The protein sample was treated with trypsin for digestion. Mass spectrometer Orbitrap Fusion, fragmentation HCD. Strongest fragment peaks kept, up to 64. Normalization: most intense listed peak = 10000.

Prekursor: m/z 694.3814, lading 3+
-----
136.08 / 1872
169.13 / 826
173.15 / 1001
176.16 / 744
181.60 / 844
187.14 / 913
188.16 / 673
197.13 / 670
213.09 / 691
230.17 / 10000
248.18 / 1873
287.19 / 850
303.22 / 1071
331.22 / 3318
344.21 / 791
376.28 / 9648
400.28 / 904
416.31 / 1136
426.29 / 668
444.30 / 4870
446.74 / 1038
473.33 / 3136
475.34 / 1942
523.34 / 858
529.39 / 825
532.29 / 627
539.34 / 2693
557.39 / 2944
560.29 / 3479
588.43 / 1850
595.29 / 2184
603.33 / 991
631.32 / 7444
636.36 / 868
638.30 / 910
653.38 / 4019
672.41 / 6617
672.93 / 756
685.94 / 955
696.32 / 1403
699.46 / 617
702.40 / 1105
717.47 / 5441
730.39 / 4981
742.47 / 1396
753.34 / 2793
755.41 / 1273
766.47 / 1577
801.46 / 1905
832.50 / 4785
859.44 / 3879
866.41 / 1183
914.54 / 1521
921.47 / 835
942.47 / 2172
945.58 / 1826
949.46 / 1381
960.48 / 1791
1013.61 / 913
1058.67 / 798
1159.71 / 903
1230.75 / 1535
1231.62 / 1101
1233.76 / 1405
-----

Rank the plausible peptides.
[TMT6plex]-NSEAVETLNQLNYK[TMT6plex]
Confidence: 0.99
Could also be: n/a

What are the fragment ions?
136.08 (imm. Y), 230.17 (tag ion), 344.21 (b1), 376.28 (y1), 532.29 (a3), 539.34 (y2), 560.29 (b3), 603.33 (a4), 631.32 (b4), 636.36 (y3-17), 653.38 (y3), 702.40 (a5), 730.39 (b5), 766.47 (y4), 859.44 (b6), 942.47 (b7-18), 960.48 (b7)